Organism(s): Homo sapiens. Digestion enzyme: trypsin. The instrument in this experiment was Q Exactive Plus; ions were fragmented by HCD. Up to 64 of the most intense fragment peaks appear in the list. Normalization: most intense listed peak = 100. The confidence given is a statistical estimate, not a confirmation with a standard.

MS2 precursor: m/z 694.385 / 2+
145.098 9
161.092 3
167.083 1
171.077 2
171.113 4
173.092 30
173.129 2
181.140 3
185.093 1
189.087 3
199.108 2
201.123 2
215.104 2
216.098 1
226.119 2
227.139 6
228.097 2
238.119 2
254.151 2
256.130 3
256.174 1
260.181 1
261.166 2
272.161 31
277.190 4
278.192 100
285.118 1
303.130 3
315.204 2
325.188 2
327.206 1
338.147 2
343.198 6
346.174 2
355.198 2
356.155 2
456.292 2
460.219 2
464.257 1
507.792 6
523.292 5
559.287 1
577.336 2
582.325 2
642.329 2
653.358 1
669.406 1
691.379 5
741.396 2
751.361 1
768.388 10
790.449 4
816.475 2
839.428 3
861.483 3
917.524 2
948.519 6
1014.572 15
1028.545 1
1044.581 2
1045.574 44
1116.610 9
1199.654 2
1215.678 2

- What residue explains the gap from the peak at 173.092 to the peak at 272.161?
  Spacing 99.069 -> valine (V), residue mass 99.068.

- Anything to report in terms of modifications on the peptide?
  Yes. To be listed: a heavy SILAC label on R14.

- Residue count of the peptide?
  Its length is 14 residues.

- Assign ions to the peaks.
  278.192 y2; 1045.574 y10; 272.161 b3; 173.092 b2; 1116.610 y11; 145.098 a2; 343.198 b4; 948.519 y9; 691.379 y6; 523.292 y10²⁺; 790.449 y7; 171.113 int AV; 861.483 y8; 181.140 y1; 256.130 int APS; 355.198 int VAPS; 261.166 y2-NH3; 1215.678 y12; 254.151 b3-H2O; 577.336 y5; 582.325 int PSAVNL; 315.204 a4; 238.119 int APS-H2O; 325.188 b4-H2O; 260.181 y2-H2O; 464.257 y4; 185.093 int PS; 1028.545 y10-NH3; 167.083 int PS-H2O

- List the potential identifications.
    TAVAPSAVNLADPR[+6.0201] | firm, 99%

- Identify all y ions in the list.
  y1, y2, y4, y5, y6, y7, y8, y9, y10, y11 and y12.